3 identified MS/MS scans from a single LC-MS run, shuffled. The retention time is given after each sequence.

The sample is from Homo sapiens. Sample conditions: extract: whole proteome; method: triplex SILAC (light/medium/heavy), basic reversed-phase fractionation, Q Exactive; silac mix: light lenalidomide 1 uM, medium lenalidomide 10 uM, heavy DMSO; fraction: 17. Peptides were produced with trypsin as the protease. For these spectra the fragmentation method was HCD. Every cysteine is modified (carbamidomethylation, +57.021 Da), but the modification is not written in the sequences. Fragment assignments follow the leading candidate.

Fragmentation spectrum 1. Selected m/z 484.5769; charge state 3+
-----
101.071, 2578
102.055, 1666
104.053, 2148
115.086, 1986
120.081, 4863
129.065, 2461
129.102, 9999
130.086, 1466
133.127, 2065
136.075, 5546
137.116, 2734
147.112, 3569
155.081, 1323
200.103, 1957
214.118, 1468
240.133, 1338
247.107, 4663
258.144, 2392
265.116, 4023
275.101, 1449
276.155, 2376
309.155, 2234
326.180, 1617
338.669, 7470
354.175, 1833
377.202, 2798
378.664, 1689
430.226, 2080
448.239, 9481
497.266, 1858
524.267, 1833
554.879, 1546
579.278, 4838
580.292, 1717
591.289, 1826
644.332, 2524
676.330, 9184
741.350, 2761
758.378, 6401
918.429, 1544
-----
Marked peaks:
147.11: y1 +K
276.16: y2 +E
377.20: y3 +T
448.24: y4 +A
579.28: y5 +M
676.33: y6 +P
338.67: y6++
918.43: y8 +QN
129.10: y1-H2O
130.09: y1-NH3
258.14: y2-H2O
430.23: y4-H2O
275.10: b2-H2O
644.33: b5-H2O
758.38: b6-H2O
102.06: a1
265.12: a2
101.07: immonium Q
104.05: immonium M
136.08: immonium Y
Sequence: EYIKQNPMATEK (confidence 99%)
tR = 27.6 min

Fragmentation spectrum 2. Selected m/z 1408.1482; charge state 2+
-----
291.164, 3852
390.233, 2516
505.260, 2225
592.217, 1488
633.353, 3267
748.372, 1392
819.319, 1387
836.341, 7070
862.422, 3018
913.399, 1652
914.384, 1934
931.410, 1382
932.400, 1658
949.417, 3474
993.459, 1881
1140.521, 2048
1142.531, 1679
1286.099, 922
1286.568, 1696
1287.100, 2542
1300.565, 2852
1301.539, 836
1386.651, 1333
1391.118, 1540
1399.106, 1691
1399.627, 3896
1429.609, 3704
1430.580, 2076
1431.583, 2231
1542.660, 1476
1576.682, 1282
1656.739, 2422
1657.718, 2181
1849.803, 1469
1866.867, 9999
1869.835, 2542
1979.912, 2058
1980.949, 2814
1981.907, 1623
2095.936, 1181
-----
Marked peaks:
291.16: y3 +SGK
390.23: y4 +V
505.26: y5 +D
633.35: y6 +K
748.37: y7 +D
862.42: y8 +N
993.46: y9 +M
1140.52: y10 +F
1300.57: y11 +C
1429.61: y12 +E
1542.66: y13 +I
1656.74: y14 +N
1866.87: y16 +PL
1979.91: y17 +L
1286.10: y23++
836.34: b8
949.42: b9 +L
1849.80: y16-NH3
819.32: b8-NH3
931.41: b9-H2O
932.40: b9-NH3
1142.53: b11-NH3
1657.72: b15-H2O
1399.63: precursor-NH3++
Sequence: LMSSNSTDLPLNIECFMNDKDVSGK (confidence 99%)
tR = 83.6 min

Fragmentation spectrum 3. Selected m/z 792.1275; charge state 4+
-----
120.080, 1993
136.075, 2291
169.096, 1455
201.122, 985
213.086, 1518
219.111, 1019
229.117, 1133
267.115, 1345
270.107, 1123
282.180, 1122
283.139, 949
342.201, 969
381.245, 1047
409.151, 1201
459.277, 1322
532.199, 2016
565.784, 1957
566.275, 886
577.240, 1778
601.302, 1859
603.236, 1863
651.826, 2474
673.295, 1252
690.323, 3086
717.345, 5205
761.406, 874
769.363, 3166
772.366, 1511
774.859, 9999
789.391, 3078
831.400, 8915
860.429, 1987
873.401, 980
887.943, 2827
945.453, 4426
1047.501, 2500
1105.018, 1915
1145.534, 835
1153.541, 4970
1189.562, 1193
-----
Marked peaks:
459.28: y3 +QRR
565.78: y10++
601.30: y11++ +A
651.83: y12++ +T
717.35: y13++ +M
774.86: y14++ +D
831.40: y15++ +I
887.94: y16++ +I
945.45: y17++ +D
1047.50: y19++ +GF
1105.02: y20++ +D
1153.54: y21++ +P
769.36: y21+++
409.15: b3 +YMN
577.24: b5 +PA
690.32: b6 +I
789.39: b7 +V
860.43: b8 +A
673.30: b6-NH3
772.37: b7-NH3
267.12: a2
169.10: int PA
201.12: int DI-CO
213.09: int PD
229.12: int DI
270.11: int PDG
282.18: int PAI
283.14: int NPA
342.20: int DII
381.25: int PAIV
532.20: int PDGFD
120.08: immonium F
136.08: immonium Y
Sequence: YMNPAIVAPDGFDIIDMTAGGQINSDQRR (confidence 99%)
tR = 90.3 min